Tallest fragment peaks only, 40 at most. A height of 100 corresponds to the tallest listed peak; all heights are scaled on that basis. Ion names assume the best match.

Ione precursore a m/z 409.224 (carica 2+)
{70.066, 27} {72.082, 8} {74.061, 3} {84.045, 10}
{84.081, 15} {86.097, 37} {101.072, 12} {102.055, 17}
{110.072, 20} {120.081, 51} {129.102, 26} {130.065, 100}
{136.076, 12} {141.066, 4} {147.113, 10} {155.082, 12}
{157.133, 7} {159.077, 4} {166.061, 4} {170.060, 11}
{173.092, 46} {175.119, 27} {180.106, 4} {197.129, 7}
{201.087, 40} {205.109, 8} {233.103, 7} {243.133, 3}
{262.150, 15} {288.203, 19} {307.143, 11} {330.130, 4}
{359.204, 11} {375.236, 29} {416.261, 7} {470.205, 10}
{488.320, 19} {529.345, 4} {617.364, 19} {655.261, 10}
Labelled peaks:
- y1, 175.119
- y2, 262.150
- y3, 375.236
- y4, 488.320
- y5, 617.364
- b2, 201.087
- b3, 330.130
- a2, 173.092
- immonium E-H2O, 84.045
- immonium L/I, 86.097
- immonium E, 102.055
ID: AEEILSR (confidence 0.99)
Intensity explained: 38%; Bonds covered: 5 of 6; Order taken from the database: A1-E2

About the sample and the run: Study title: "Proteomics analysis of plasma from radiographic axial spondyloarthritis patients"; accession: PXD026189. organism=Homo sapiens. Experimental condition: material: depleted plasma; treatment: adalimumab; clinical group: axial spondyloarthritis, non-responder. Protease used: trypsin. The instrument in this experiment was Q Exactive HF.